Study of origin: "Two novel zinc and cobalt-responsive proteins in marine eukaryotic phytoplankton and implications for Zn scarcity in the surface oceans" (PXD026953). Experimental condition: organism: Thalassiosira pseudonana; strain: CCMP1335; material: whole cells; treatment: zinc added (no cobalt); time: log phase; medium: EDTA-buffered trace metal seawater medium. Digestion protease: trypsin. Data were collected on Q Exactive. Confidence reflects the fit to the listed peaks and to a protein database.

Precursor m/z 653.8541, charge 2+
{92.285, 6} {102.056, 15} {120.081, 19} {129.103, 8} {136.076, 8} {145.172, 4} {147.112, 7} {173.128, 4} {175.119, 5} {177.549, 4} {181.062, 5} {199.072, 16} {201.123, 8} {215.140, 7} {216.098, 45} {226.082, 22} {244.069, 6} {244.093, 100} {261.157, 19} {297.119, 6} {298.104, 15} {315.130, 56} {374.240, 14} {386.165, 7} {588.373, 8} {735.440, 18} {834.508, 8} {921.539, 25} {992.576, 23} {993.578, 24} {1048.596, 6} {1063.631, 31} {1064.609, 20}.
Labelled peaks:
mz,ion
147.112,y(1) +K
261.157,y(2) +N
374.240,y(3) +L
588.373,y(5) +TL
735.440,y(6) +F
834.508,y(7) +V
921.539,y(8) +S
992.576,y(9) +A
244.093,b(2) +NE
315.130,b(3) +A
386.165,b(4) +A
129.103,y(1)-H2O
226.082,b(2)-H2O
297.119,b(3)-H2O
298.104,b(3)-NH3
216.098,a(2)
215.140,int TL
102.056,immonium E
120.081,immonium F
993.578,y(9) 13C
Suggested sequence: NEAASVFTLLNK
Match probability: 99%
Next best: none
Precursor mass error: +0.6 ppm; Explained intensity: 78%; Bonds covered: 9 of 11; Source protein: 60S ribosomal protein L7a (THAPS_269961, B5YM44); Observed mass: 1305.694 Da; Stretches of unproven order: N1-E2, T8-L9